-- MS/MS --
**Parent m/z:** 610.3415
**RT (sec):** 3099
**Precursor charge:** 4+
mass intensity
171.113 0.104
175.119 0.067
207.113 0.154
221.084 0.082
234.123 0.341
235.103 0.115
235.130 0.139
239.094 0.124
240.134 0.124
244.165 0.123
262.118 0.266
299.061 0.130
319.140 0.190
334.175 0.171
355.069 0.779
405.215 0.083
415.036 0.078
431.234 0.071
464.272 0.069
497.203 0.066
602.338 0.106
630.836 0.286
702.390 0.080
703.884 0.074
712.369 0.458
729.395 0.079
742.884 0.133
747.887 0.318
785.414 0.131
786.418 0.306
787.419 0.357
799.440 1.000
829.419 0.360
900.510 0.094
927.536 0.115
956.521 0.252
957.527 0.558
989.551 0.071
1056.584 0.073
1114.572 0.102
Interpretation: GAFGKPQGTVARVHIGQVIM[+15.9949]SIR (60%)
Neutral mass: 2437.337 Da
Labelled peaks: 175.119 = y_1 | 703.884 = b_14²⁺ | 989.551 = y_18²⁺

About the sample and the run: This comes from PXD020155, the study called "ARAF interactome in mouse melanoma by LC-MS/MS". This one is from Mus musculus. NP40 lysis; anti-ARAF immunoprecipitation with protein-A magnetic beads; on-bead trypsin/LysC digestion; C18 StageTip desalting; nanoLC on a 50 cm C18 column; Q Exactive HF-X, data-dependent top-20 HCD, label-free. Recorded for this sample: strain: NRAS-mutated mouse melanoma cells; material: cultured melanoma cells; medium: HAM F-12 with 10% fetal bovine serum; extract: anti-ARAF immunoprecipitation, on-bead tryptic digest. The digesting enzyme was trypsin. Spectra from Q Exactive HF-X, fragmentation method HCD.